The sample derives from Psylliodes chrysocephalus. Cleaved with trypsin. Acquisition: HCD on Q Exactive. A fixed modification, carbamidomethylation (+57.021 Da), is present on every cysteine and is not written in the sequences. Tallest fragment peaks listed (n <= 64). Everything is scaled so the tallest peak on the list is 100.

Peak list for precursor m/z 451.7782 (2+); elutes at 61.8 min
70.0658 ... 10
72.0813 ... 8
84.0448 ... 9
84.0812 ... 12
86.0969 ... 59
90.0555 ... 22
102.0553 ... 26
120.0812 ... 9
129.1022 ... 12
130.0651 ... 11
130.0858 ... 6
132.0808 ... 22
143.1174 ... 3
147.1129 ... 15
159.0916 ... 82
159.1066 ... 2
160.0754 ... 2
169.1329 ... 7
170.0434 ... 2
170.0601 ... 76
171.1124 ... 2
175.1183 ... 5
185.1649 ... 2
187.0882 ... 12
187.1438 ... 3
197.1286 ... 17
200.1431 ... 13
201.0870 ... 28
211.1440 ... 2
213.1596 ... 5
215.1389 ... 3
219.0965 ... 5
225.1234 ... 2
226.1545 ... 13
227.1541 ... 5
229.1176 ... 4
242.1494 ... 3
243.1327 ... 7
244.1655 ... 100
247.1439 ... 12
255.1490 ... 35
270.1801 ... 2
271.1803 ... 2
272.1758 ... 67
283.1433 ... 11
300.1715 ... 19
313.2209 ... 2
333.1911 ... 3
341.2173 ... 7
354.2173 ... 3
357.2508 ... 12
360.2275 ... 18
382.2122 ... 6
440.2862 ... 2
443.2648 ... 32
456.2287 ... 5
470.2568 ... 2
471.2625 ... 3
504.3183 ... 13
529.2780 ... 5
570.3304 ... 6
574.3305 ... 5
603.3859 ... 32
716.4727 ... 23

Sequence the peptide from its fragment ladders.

The uncharged mass of the precursor at m/z 451.7782 (2+) is 901.542 Da.

y series, C-terminal end first, starting from the mass of water plus a proton (19.018):
y1 147.1129: +128.0951 = K
y2 244.1655: +97.0526 = P
y3 357.2508: +113.0853 = L/I
y4 504.3183: +147.0675 = F
y5 603.3859: +99.0676 = V
y6 716.4727: +113.0868 = L/I
The whole peptide (MH+) lies 186.08 above the last y ion, matching W

Result: WLVFLPK, 901.543 Da (calculated). The steps do not tell L from I, so the letters chosen there are not shown by the ladders.

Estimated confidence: near certain, 99%
Assignments:
- Imm-P, 70.0658
- Imm-V, 72.0813
- Imm-K-NH3, 84.0812
- Imm-L/I, 86.0969
- Imm-F, 120.0812
- y1-H2O, 129.1022
- y1-NH3, 130.0858
- y1, 147.1129
- Imm-W, 159.0916
- int. LV-CO, 185.1649
- int. LP, 211.1440
- int. LV, 213.1596
- y2-H2O, 226.1545
- y2, 244.1655
- int. VF, 247.1439
- a2, 272.1758
- b2, 300.1715
- y3, 357.2508
- int. LVF, 360.2275
- precursor-NH3++, 443.2648
- y4, 504.3183
- y5, 603.3859
- y6, 716.4727